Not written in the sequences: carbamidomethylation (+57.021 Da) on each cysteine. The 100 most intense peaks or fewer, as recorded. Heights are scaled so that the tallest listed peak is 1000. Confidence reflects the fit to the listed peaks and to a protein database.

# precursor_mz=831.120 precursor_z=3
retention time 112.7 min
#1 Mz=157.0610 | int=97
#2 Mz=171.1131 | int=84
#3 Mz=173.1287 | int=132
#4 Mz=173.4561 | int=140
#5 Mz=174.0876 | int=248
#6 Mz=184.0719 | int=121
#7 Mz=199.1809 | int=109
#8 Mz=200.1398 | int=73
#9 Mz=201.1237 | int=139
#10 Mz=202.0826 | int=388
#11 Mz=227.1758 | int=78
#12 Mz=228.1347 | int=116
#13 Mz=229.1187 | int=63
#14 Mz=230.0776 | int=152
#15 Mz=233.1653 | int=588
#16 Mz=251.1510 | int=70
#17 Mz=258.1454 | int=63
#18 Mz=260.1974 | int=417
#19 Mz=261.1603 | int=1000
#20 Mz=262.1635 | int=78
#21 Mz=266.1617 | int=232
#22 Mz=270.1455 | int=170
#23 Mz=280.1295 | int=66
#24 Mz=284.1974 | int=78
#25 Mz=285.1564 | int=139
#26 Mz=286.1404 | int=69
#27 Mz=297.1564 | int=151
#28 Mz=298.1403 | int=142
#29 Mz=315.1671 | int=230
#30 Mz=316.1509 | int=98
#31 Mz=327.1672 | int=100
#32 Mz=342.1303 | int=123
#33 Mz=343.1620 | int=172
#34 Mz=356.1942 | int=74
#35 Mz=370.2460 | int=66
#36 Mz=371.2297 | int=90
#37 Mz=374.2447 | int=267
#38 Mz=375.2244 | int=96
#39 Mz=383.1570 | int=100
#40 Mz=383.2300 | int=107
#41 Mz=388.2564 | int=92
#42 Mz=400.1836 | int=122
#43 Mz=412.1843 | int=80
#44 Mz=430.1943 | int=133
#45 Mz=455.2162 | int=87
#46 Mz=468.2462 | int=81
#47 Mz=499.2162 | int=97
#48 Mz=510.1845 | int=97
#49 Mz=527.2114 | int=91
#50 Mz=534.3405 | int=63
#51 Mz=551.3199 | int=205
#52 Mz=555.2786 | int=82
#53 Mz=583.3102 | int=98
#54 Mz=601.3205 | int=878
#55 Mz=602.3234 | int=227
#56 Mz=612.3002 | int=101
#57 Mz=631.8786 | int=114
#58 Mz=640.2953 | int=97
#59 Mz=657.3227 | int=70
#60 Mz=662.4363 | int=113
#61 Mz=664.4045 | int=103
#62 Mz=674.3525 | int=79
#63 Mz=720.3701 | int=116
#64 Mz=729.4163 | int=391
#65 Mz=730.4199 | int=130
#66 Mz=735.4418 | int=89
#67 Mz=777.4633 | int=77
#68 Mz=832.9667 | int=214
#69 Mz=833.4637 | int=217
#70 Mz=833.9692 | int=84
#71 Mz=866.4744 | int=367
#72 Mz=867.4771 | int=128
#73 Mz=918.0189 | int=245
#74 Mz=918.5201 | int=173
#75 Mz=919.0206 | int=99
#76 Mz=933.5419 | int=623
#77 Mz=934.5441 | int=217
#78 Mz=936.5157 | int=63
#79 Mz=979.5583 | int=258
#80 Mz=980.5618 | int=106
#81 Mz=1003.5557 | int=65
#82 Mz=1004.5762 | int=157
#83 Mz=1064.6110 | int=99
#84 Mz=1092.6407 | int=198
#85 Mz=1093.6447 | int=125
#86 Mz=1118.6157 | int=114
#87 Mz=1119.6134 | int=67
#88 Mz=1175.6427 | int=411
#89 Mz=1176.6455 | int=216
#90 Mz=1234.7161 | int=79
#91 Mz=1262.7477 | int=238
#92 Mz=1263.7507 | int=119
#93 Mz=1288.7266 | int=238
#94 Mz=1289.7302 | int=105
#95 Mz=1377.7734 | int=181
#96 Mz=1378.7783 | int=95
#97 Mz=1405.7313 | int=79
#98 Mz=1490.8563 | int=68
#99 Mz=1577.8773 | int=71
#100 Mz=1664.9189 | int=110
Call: NSLDNLGISSLDGLLLHKPEDLK
P(correct): 99%
Modified residues: none
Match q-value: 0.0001
From protein: Oxidoreductase, aldo/keto reductase family protein (HMPREF0397_1947, D5RFG2)
Species: Fusobacterium nucleatum
Precursor neutral mass: 2490.338 Da
Ions assigned: 601.3205 = y5+, 260.1974 = y2+, 729.4163 = y6+, 202.0826 = b2+, 866.4744 = y7+, 979.5583 = y8+, 174.0876 = a2+, 918.0189 = y17++, 1262.7477 = y11+, 315.1671 = b3+, 602.3234 = y5+ iso1, 833.4637 = y15++ iso1, 832.9667 = y15++, 1092.6407 = y9+, 1377.7734 = y12+, 918.5201 = y17++ iso1, 343.1620 = internal LDN, 297.1564 = b3-H2O+, 298.1403 = b3-NH3+, 285.1564 = internal NLG, 430.1943 = b4+, 730.4199 = y6+ iso1, 867.4771 = y7+ iso1, 1093.6447 = y9+ iso1, 342.1303 = internal PED, 400.1836 = internal DNLG, 184.0719 = b2-H2O+, 1263.7507 = y11+ iso1, 631.8786 = y11++, 1664.9189 = y15+, 980.5618 = y8+ iso1, 919.0206 = y17++ iso2, 316.1509 = internal SLD, 583.3102 = y5-H2O+, 640.2953 = b6-NH3+, 375.2244 = y3+, 1378.7783 = y12+ iso1, 527.2114 = b5-NH3+, 371.2297 = internal LGIS, 455.2162 = internal PEDL, 833.9692 = y15++ iso2, 412.1843 = b4-H2O+, 284.1974 = internal LGI, 657.3227 = b6+, 286.1404 = internal LDG, 1490.8563 = y13+, 258.1454 = internal GIS
Likely also present: IFILGNAPTALYQLK, charge 2, m/z 831.49; its peaks: 261.1603 = b2+, 374.2447 = b3+, 388.2564 = y3+, 551.3199 = y4+, 664.4045 = y5+, 735.4418 = y6+, 933.5419 = y8+, 1004.5762 = y9+, 1118.6157 = y10+, 1175.6427 = y11+, 1288.7266 = y12+

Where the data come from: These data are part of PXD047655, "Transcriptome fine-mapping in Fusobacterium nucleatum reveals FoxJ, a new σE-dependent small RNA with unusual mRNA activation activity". Taxon: Fusobacterium nucleatum subsp. nucleatum ATCC 23726. The sample: strain: ATCC 23726; material: cells; genome: NZ_CP028109.1. Proteins were subjected to digestion with trypsin. Instrument: Orbitrap Fusion (fragmentation by HCD).